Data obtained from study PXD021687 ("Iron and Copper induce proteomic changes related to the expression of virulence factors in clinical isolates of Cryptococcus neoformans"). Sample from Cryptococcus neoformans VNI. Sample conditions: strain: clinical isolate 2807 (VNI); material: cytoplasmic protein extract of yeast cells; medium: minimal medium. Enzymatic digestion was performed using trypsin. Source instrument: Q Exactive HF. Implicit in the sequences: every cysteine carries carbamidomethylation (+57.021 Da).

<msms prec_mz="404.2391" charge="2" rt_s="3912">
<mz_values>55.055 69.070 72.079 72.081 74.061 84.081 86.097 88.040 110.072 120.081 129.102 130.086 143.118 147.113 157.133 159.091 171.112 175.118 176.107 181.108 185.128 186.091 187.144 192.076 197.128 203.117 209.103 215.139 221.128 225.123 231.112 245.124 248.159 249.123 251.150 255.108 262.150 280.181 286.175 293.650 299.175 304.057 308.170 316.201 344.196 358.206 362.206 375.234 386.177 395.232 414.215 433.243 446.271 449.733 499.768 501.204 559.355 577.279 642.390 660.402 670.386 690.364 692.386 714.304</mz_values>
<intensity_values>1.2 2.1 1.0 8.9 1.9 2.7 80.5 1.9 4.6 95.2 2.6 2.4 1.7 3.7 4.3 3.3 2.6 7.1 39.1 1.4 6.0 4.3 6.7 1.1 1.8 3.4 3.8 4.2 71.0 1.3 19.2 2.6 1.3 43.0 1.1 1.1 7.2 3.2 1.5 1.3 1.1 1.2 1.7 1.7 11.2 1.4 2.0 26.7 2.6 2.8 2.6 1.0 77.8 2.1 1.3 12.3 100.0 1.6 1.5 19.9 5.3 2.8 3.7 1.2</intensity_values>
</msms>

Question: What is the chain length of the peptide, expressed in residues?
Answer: 7 amino acid residues.

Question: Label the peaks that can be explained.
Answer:
y1 175.118
y2 262.150
y3 375.234
y4 446.271
y5 559.355
y5++ 280.181
y6 660.402
b2 249.123
b3 362.206
b4 433.243
y2-NH3 245.124
y3-NH3 358.206
y6-H2O 642.390
b2-H2O 231.112
b3-H2O 344.196
a2 221.128
precursor-H2O++ 395.232
internal IA-CO 157.133
internal IA 185.128
internal TI-CO 187.144
internal TI-H2O 197.128
internal TI 215.139
internal TIA 286.175
T immonium 74.061
L/I immonium 86.097
F immonium 120.081

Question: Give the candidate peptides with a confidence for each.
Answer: FTIALSR 99%
Probable second peptide in the scan: DRNDLVAHLEEATK (4+), giving y1 147.113, y2 248.159, b3 386.177, b4 501.204, y5 577.279, y6 690.364